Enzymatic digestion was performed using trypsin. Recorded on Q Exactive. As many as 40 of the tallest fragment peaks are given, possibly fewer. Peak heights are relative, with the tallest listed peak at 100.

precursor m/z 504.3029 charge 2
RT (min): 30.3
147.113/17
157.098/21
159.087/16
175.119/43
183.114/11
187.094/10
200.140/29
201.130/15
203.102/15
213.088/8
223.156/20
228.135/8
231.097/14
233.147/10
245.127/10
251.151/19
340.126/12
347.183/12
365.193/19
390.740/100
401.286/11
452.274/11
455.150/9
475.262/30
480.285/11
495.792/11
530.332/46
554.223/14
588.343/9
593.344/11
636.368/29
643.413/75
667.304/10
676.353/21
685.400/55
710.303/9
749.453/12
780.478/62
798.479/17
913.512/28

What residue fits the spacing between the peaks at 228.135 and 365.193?
Delta = 137.058; match: histidine (H) (residue mass 137.059).

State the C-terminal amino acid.
It is arginine (R).

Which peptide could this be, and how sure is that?
NLHIEILR
Reliability: 99%
Lower-ranked matches: n/a

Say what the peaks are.
390.740: y6^2+
643.413: y5
780.478: y6
530.332: y4
175.119: y1
200.140: a2
223.156: LH-28 internal
251.151: LH internal
365.193: b3
347.183: b3-18
495.792: precursor-17^2+
401.286: y3
228.135: b2

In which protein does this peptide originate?
Protein NEDD1 (NEDD1, B3H5K9), residues 734 to 741 (not unique: other genes encoding it, 3).

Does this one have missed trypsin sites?
Zero.